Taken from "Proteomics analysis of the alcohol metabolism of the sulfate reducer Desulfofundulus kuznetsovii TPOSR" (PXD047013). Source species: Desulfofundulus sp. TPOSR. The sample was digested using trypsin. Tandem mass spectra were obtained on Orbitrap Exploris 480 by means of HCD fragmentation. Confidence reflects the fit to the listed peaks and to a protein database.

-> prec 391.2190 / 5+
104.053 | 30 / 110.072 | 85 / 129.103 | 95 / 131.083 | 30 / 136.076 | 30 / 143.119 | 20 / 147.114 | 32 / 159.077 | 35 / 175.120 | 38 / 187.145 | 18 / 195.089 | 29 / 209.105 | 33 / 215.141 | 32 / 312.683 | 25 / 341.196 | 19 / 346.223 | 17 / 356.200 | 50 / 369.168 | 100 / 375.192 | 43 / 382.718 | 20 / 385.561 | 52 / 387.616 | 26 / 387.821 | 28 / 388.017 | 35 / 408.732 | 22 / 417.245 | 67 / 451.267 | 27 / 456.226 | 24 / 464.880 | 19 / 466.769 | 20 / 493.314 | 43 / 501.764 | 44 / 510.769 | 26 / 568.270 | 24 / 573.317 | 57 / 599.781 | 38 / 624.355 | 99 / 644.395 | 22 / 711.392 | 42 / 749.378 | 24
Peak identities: imm. H at 110.072, y1-H2O at 129.103, y1 at 147.114, y3 at 341.196, y7^2 at 375.192, prec-H2O^5 at 387.616, prec-H2O^5+i at 387.821, b7-NH3^2 at 408.732, b7^2 at 417.245, y4 at 456.226, y10-H2O^2 at 501.764, y10^2 at 510.769, y7 at 749.378
Candidates: {"RTKPHVNVGTIGHVDHGK": "90%"}
Mods: none | Formula: C84H138N30O24 | Bonds covered: 6 of 17 | Protein: Elongation factor Tu (tuf, A0A1M6M036) | Protein positions: 8-25 | Measured neutral mass: 1951.059 Da | Specificity: one end was not made by the enzyme | Order not shown by the fragments: R1-N7, G9-I11, G12-V14, H16-G17